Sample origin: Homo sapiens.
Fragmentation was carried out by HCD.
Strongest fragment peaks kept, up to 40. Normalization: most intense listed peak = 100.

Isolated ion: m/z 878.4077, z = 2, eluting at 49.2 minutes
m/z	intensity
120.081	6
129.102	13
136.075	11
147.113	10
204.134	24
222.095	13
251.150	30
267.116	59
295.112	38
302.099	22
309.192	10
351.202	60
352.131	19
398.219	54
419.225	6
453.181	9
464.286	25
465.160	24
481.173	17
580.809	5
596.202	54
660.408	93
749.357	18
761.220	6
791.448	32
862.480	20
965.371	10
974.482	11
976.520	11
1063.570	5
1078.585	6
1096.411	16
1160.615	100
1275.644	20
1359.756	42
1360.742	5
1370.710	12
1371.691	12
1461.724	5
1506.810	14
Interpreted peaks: 147.11: y1, 204.13: y2, 351.20: y3, 464.29: y4, 660.41: y6, 791.45: y7, 862.48: y8, 976.52: y9, 1063.57: y10, 1160.62: y11, 580.81: y11^2+, 1275.64: y12, 295.11: b2, 352.13: b3, 481.17: b4, 596.20: b5, 965.37: b9, 1096.41: b10, 129.10: y1-H2O, 267.12: a2, 453.18: a4, 302.10: int(GED), 465.16: int(YGED), 120.08: immonium F, 136.08: immonium Y
Rank 1: MYGEDPSNAMPVIFGK, 0.99
Formula: C78H118N18O24S2
Calculated monoisotopic mass: 1754.8008 Da
Explained intensity: 74%
Cleavages seen: 13 of 15
From protein: Dedicator of cytokinesis protein 7 (DOCK7, Q96N67)
Location: 590-605
Organism: Homo sapiens
Measured neutral mass: 1754.801 Da
Order not shown by the fragments: M1-Y2, P11-V12